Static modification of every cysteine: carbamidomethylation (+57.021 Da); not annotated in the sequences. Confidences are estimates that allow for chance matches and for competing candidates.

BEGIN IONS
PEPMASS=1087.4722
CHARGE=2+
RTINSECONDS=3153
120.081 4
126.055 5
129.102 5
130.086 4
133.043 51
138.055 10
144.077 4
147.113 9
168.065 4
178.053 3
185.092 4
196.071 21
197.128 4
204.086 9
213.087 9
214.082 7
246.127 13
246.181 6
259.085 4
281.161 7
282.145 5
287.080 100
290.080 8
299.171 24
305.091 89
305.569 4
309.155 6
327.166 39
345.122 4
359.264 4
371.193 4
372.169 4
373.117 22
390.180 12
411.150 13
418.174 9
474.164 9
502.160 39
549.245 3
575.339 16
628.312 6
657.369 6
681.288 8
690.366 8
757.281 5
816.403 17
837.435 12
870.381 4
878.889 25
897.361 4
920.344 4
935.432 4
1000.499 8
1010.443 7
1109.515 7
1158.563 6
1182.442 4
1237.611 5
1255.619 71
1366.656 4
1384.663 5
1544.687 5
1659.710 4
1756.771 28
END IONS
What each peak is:
* 147.113 = y(1)
* 246.181 = y(2)
* 359.264 = y(3)
* 575.339 = y(5)
* 690.366 = y(6)
* 837.435 = y(7)
* 1000.499 = y(8)
* 1158.563 = y(10)
* 1255.619 = y(11)
* 628.312 = y(11)^2
* 1384.663 = y(12)
* 1544.687 = y(13)
* 1659.710 = y(14)
* 1756.771 = y(15)
* 878.889 = y(15)^2
* 935.432 = y(16)^2
* 305.091 = b(3)
* 418.174 = b(4)
* 129.102 = y(1)-H2O
* 130.086 = y(1)-NH3
* 1237.611 = y(11)-H2O
* 1366.656 = y(12)-H2O
* 870.381 = y(15)-NH3^2
* 287.080 = b(3)-H2O
* 390.180 = a(4)
* 185.092 = PD-CO internal
* 213.087 = PD internal
* 290.080 = CE internal
* 373.117 = PDC internal
* 502.160 = PDCE internal
* 681.288 = PGTYFD internal
* 120.081 = immonium F
* 133.043 = immonium C(cam)
Top hit: GSCIPDCEPGTYFDSELVK
Reliability: 0.99
Calculated mass: 2172.9344 Da | Precursor mass error: -2.1 ppm | Intensity explained: 69% | Taxon: Mus musculus | Measured neutral mass: 2172.930 Da

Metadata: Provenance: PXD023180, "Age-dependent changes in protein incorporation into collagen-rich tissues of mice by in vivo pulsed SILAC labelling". The sample was sourced from Mus musculus. The sample: treatment: pulsed SILAC heavy lysine diet. Protease for the digest: trypsin. Fragmentation was done with HCD.